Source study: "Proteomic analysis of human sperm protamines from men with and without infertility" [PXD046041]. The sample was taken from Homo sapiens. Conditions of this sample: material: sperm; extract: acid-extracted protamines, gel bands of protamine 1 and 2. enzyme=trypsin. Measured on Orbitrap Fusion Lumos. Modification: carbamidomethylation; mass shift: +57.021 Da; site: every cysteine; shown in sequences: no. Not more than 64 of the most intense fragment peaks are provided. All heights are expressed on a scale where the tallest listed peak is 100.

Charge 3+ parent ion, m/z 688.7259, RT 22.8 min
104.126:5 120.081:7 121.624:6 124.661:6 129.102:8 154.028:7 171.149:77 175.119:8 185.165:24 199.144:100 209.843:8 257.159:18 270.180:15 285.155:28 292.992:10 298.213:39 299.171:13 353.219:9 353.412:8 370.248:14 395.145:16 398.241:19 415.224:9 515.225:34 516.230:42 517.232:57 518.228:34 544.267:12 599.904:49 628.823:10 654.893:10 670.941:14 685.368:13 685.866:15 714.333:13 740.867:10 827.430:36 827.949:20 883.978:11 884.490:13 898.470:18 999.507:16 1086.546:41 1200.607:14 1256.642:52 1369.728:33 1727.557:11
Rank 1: VVVIGAGVIGLSTALCIHER - almost certain, 99%
Monoisotopic mass: 2063.1561 Da | Error: -0.1 ppm | Source protein: D-amino-acid oxidase (DAO, P14920) | Organism: Homo sapiens | Residues whose order the peaks leave open: I4-V8, G10-L11, C16-E19
Fragment assignments:
a2: 171.15
y1: 175.12
b2: 199.14
internal VIG: 270.18
internal GAGV: 285.16
b3: 298.21
internal IGAG: 299.17
y11^2: 628.82
y12^2: 685.37
y12^2 13C: 685.87
y5: 714.33
y6: 827.43
y17^2: 883.98
y7: 898.47
y8: 999.51
y9: 1086.55
y11: 1256.64
y12: 1369.73